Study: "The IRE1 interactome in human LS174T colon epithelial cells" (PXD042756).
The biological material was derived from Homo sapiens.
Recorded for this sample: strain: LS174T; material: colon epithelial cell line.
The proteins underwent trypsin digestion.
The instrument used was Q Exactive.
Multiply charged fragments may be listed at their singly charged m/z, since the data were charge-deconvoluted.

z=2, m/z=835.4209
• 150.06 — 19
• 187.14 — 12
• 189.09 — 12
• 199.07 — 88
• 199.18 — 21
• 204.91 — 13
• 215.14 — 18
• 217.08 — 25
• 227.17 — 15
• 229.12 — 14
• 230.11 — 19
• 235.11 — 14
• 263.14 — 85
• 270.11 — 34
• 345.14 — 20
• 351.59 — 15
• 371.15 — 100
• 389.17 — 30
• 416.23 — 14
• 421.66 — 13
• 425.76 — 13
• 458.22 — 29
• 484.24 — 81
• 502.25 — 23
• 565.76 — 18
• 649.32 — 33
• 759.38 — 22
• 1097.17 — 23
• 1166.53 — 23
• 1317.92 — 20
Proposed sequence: DTATLFSTLDTQLLM
Confidence in the match: fairly confident, 90%
Elemental formula: C73H120N16O26S; Theoretical neutral mass: 1668.8280 Da; Taxon: Homo sapiens; Precursor neutral mass: 1668.827 Da; Cleavage: one end was not made by the enzyme
Fragment annotation: 150.06 = y1, 187.14 = int(TL-CO), 189.09 = a2, 199.07 = b2-H2O, 199.18 = int(LL-CO), 215.14 = int(TL), 217.08 = b2, 227.17 = int(LL), 229.12 = int(LD), 230.11 = int(TQ), 263.14 = y2, 270.11 = b3-H2O, 345.14 = int(DTQ), 371.15 = b4-H2O, 389.17 = b4, 458.22 = int(LDTQ), 484.24 = b5-H2O, 502.25 = b5, 649.32 = b6